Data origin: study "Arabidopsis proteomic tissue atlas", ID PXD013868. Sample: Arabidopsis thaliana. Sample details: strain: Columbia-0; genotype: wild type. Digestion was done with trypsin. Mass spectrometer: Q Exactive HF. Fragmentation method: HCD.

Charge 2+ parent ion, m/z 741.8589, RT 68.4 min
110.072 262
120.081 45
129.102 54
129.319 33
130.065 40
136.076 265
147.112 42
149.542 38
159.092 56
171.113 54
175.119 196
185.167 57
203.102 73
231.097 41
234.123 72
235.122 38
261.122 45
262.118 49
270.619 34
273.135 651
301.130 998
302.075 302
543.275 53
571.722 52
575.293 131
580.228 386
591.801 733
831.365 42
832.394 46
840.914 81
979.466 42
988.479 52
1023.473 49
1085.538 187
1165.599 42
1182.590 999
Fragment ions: y1 +R = 175.119 | y4 +DVW = 575.293 | y8 = 988.479 | y9 +P = 1085.538 | y9(2+) = 543.275 | y10 +P = 1182.590 | y10(2+) = 591.801 | b2 +HY = 301.130 | a2 = 273.135 | internal-YP = 261.122 | imm. H = 110.072 | imm. Y = 136.076 | imm. W = 159.092
Best candidate: HYPPALNDDVWR (secure, 99%)
Calculated mass: 1481.7052 Da; Mass error: -1.3 ppm; Explained intensity: 73%; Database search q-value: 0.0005; Neutral mass: 1481.703 Da; Stretches of unproven order: H1-Y2, A5-D8, D9-W11